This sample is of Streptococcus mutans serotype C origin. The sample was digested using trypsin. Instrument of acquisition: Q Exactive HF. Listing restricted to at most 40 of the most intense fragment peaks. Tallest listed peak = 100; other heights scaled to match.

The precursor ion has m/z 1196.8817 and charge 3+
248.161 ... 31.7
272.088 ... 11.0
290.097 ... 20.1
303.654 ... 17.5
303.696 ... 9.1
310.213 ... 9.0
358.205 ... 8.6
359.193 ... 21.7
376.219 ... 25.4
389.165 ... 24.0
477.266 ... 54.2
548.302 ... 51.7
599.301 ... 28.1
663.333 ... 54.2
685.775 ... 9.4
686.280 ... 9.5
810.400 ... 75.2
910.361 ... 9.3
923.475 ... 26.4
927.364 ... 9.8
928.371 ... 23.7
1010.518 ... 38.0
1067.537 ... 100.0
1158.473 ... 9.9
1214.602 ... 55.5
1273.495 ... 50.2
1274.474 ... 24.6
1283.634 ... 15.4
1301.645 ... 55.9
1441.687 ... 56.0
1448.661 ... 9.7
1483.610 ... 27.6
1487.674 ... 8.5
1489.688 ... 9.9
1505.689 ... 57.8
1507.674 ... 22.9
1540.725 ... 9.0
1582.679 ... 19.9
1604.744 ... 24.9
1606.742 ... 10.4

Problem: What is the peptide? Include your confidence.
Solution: AAAN(+0.98)ESYGYTEDPIVSSDIVGM(+15.99)SFGSLFDATQTK
Conf.: strong

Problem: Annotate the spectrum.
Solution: 1067.54 -> y10; 810.40 -> y7; 1505.69 -> y14; 1441.69 -> y14-64; 1301.65 -> y12; 1214.60 -> y11; 477.27 -> y4; 663.33 -> y6; 548.30 -> y5; 1273.50 -> b12; 1010.52 -> y9; 248.16 -> y2; 599.30 -> y11-17^2+; 1483.61 -> b14; 923.48 -> y8; 376.22 -> y3; 1604.74 -> y15; 389.17 -> internal VSSD; 928.37 -> b9; 359.19 -> y3-17; 290.10 -> internal SSD; 1582.68 -> b15; 1283.63 -> y12-18; 272.09 -> internal SSD-18; 1158.47 -> b11; 1448.66 -> y13; 910.36 -> b9-18; 310.21 -> internal PIV; 358.21 -> y3-18; 1487.67 -> y14-18

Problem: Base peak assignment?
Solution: What appears at m/z 1067.537 is y10, namely the last 10 residues (GSLFDATQTK), charge 1+.